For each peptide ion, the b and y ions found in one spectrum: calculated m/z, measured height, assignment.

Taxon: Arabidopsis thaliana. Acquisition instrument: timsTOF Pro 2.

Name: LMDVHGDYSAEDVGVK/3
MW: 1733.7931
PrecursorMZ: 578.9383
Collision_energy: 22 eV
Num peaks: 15
402.271 977 y4
466.203 182 b8^2+
517.298 458 y5
646.341 502 y6
688.328 99 y13^2+
717.378 353 y7
745.842 999 y14^2+
768.334 281 b7
794.851 530 b15^2+
804.410 508 y8
811.362 618 y15^2+
931.398 342 b8
967.473 342 y9
1018.430 370 b9
1089.467 491 b10

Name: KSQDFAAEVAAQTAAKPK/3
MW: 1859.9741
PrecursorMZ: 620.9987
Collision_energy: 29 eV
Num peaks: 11
514.335 472 y5
524.259 999 b10^2+
606.288 999 b5
615.382 897 y6
677.325 424 b6
743.441 671 y7
814.478 383 y8
877.405 376 b8
885.515 534 y9
984.584 383 y10
1047.510 370 b10

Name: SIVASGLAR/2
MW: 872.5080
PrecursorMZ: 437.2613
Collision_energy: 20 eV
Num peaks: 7
201.123 549 b2
416.262 356 y4
458.261 261 b5
503.294 625 y5
574.331 779 y6
628.366 239 b7
673.399 999 y7

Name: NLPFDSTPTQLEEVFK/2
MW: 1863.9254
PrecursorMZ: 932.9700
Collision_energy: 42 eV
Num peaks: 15
294.181 616 y2
472.255 83 b4
522.292 758 y4
587.282 691 b5
674.314 383 b6
764.419 516 y6
775.362 591 b7
993.525 341 y8
1090.578 999 y9
1101.521 466 b10
1191.626 441 y10
1278.658 533 y11
1393.685 308 y12
1540.753 466 y13
1637.806 266 y14